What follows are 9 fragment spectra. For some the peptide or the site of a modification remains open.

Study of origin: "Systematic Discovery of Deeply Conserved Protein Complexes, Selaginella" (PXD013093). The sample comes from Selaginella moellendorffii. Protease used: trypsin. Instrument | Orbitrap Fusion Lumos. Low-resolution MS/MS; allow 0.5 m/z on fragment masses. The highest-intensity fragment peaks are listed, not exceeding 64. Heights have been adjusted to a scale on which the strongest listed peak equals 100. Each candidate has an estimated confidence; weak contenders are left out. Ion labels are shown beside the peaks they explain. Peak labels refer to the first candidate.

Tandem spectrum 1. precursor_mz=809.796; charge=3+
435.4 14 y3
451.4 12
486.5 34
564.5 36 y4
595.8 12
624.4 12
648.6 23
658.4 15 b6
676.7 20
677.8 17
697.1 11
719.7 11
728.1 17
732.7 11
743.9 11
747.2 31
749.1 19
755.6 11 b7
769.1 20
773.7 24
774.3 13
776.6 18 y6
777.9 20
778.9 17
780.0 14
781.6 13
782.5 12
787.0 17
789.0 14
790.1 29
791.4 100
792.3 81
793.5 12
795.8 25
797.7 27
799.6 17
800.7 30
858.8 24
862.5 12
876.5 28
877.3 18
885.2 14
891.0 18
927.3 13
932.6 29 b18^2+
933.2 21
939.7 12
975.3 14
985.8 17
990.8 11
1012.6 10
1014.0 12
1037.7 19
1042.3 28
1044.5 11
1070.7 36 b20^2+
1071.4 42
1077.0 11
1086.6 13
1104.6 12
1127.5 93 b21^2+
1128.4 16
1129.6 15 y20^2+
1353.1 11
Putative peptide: GLPLNYPEAVALIATQVLEFIR (prob. 55%)

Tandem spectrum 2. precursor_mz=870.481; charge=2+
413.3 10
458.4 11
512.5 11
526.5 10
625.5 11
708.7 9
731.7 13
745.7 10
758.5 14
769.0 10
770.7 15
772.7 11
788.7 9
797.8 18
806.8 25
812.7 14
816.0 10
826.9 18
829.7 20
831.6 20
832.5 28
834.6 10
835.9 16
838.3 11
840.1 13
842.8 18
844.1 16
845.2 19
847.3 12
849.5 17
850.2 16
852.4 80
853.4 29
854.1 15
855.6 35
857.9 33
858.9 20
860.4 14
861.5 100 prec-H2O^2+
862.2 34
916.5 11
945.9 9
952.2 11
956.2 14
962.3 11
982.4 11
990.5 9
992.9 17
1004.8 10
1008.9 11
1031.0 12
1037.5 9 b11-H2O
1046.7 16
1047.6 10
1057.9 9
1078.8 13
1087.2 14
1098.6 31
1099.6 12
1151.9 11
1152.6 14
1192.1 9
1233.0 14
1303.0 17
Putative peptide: QPVIASSGLDSLSQPIK (prob. 45%)

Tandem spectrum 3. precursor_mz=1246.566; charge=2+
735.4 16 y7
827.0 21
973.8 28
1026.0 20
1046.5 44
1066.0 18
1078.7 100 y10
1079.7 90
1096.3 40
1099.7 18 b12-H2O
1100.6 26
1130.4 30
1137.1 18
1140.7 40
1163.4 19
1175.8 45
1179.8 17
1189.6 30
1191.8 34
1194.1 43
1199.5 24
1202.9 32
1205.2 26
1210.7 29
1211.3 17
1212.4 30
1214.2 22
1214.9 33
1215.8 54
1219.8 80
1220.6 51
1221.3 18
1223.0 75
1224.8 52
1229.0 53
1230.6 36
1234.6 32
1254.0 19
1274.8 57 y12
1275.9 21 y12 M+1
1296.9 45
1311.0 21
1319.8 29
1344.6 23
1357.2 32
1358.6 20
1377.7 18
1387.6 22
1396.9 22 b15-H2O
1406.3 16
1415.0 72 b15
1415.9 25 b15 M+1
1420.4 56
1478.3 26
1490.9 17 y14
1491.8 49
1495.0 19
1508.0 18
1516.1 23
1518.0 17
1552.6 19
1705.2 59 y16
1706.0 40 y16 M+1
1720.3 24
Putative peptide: TIAAM(+15.99)GGAVDVDTPVPMDTDGGEEK (prob. 60%)

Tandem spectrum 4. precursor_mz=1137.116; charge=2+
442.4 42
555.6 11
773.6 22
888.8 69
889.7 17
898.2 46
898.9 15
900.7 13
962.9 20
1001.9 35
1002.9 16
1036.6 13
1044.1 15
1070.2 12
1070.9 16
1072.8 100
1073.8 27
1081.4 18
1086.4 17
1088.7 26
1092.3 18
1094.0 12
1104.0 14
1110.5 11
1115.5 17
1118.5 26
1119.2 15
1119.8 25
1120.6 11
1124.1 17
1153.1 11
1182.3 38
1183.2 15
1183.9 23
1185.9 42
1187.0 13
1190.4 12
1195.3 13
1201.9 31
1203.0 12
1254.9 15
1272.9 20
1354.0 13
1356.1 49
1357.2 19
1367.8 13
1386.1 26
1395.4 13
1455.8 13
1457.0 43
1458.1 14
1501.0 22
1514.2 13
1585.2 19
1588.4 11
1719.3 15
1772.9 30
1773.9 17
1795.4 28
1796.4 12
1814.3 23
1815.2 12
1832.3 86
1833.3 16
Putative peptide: no confident match

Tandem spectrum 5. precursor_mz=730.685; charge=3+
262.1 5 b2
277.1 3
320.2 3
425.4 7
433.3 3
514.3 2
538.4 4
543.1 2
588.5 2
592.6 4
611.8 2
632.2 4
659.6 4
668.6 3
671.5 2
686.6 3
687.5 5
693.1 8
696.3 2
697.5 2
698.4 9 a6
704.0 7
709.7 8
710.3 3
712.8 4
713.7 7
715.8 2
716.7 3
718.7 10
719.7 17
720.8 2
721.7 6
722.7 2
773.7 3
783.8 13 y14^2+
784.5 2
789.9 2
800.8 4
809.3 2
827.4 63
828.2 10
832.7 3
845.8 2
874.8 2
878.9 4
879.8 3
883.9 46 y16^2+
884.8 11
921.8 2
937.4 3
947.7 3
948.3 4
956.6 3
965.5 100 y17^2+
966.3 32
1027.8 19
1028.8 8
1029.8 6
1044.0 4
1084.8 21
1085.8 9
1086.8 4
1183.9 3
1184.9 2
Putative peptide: NM(+15.99)YLSTEDFLDSVAGDLKR (prob. 90%)
Formula: C94H148N24O34S
Bond coverage: 3 of 18

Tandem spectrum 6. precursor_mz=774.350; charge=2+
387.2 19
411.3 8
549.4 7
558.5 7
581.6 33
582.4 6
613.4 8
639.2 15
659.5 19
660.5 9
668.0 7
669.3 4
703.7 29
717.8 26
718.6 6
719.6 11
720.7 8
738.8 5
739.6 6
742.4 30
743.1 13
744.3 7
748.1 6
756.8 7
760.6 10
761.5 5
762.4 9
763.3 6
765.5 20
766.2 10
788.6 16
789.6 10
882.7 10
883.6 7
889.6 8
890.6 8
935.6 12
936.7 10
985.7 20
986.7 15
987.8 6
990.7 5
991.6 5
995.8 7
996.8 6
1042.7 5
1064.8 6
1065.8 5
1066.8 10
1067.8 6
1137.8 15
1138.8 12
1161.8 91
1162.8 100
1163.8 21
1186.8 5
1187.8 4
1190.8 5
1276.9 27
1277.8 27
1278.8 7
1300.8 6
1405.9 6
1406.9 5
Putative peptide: unassigned

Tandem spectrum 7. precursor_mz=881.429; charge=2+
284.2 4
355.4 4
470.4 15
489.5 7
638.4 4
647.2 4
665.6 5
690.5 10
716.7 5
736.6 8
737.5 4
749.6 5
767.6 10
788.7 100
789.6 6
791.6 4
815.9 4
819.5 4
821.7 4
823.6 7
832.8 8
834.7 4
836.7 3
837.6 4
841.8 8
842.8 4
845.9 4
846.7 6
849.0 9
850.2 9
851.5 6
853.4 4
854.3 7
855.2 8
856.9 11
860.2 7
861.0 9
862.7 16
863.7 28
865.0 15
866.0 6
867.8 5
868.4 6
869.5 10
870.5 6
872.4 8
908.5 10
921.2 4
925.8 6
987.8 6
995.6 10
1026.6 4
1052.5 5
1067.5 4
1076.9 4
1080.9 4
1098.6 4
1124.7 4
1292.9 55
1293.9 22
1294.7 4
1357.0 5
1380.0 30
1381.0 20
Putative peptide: no reliable match

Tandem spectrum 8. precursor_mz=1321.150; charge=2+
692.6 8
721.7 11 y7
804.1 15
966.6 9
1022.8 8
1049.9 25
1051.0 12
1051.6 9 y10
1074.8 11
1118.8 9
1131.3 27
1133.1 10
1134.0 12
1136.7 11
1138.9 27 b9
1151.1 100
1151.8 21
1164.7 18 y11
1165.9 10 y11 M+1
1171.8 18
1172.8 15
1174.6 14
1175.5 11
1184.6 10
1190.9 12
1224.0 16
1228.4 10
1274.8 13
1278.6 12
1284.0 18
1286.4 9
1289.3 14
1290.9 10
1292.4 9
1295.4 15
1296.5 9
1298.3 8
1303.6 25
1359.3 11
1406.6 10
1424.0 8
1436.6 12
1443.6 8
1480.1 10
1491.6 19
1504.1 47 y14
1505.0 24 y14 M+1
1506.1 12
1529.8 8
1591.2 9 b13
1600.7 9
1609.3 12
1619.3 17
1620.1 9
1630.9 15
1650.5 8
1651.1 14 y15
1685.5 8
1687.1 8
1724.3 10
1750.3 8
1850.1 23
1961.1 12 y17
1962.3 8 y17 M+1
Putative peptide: ELVPELFYM(+15.99)PEILTNDGGFDLGR (prob. 60%)

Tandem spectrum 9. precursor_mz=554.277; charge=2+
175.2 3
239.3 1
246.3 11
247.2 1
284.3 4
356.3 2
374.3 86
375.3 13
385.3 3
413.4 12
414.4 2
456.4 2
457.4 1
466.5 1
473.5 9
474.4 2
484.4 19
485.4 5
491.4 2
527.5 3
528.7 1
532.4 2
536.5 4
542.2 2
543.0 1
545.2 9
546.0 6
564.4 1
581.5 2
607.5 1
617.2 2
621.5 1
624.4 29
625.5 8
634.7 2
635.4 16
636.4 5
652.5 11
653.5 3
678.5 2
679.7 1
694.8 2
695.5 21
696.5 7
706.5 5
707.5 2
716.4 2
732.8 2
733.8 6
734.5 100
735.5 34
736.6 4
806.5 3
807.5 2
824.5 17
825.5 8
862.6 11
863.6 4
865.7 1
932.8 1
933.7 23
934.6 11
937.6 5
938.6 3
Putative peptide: unidentified